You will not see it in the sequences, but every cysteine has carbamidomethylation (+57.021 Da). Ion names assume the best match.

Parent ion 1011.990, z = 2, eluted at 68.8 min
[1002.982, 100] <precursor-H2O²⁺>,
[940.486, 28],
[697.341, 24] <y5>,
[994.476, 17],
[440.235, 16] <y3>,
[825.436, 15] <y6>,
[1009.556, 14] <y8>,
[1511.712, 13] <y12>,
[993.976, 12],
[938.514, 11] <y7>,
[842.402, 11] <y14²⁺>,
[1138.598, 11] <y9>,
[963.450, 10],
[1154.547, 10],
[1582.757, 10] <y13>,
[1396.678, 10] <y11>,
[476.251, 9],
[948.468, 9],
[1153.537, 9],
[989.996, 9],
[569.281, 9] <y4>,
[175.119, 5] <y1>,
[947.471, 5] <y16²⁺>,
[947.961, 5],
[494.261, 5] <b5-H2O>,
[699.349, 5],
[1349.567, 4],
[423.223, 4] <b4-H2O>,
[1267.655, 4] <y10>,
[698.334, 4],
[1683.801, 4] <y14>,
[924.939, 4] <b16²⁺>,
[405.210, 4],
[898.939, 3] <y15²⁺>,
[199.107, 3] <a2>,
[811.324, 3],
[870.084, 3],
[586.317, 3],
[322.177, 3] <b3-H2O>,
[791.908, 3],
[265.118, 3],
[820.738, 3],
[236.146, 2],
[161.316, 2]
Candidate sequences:
  EPLTADEEEALKQEHQR - confident, 99%
PTMs: none; Monoisotopic mass: 2021.9654 Da; Share of listed intensity explained: 65%; Cleavages seen: 15 of 16; Taxon: Homo sapiens; Precursor neutral mass: 2021.965 Da; Residues whose order the peaks leave open: H15-Q16

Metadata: Sample source (organism): Homo sapiens. The sample: strain: LoVo. Protein cleavage by trypsin. Fragmentation mode: HCD.